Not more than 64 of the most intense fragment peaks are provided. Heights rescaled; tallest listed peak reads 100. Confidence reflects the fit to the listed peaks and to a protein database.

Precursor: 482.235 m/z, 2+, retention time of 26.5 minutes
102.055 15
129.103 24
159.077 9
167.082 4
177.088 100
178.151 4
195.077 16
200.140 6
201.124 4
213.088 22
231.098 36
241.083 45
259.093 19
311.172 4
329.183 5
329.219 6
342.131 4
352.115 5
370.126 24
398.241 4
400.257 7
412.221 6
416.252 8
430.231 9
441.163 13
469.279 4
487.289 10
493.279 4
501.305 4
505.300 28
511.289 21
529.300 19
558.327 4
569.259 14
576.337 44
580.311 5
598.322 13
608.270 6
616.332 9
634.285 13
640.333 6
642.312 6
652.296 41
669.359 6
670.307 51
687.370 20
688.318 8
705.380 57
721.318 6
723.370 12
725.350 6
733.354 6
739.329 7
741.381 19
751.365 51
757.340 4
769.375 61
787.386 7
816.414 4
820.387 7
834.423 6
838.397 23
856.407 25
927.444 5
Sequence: EEEAKTVSA (firm, 99%)
Elemental formula: C39H66N10O18
Bond coverage: 6 of 8
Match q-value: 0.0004
Source protein: NudC domain-containing protein 3 (NUDCD3, Q8IVD9)
Protein positions: 93-101
Species: Homo sapiens
Precursor neutral mass: 962.455 Da
Peak assignments:
102.06  a1
159.08  y2-H2O
177.09  y2
200.14  internal AK
201.12  internal TV
231.10  a2
241.08  b2-H2O
259.09  b2
311.17  internal EAK-H2O
329.18  internal EAK
329.22  internal KTV
370.13  b3-H2O
400.26  internal AKTV
416.25  internal KTVS
430.23  internal EAKT
441.16  b4-H2O
487.29  y5-H2O
505.30  y5
558.33  y6-H2O
569.26  b5-H2O
576.34  y6
670.31  b6-H2O
687.37  y7-H2O
688.32  b6
705.38  y7
769.38  b7-H2O
787.39  b7
816.41  y8-H2O
834.42  y8
856.41  b8-H2O

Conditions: Sample organism: Homo sapiens. There was no protease digestion in this experiment. The instrument in this experiment was Orbitrap Fusion Lumos.